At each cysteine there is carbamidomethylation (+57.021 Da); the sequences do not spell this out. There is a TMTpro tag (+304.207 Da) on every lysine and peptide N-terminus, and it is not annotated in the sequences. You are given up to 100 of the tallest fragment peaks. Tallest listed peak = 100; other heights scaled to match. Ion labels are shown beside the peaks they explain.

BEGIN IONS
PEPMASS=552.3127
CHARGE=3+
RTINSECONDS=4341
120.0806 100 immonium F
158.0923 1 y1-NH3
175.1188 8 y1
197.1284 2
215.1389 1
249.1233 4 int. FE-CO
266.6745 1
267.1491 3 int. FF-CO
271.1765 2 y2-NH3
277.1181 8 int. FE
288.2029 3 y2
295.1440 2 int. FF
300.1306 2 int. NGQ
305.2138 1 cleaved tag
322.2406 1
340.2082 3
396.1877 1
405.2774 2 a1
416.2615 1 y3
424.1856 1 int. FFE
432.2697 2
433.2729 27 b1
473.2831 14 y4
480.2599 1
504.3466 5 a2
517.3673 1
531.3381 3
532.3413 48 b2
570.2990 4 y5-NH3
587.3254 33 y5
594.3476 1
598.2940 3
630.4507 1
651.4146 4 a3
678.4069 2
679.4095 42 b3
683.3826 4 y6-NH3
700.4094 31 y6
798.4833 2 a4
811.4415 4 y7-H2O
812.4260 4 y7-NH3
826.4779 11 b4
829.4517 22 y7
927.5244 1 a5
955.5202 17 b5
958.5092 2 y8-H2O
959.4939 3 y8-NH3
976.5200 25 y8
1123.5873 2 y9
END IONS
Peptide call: QVFFELNGQLR
Est. probability: 0.99
Lower-ranked matches: none close
Modifications: only the fixed ones; Theoretical neutral mass: 1653.9163 Da; Error: -0.0 ppm; Matched intensity: 95%; Bond coverage: 10 of 10; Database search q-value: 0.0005; Observed mass: 1653.916 Da

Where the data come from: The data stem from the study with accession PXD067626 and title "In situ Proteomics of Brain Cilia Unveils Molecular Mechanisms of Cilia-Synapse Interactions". Source organism: Mus musculus. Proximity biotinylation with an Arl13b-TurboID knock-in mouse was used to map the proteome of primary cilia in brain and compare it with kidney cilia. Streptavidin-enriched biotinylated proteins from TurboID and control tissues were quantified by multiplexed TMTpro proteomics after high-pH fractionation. Sample details: extract: streptavidin-enriched biotinylated proteins; fraction: fraction 10. Peptides were generated by digestion with trypsin. Precursors were fragmented using HCD.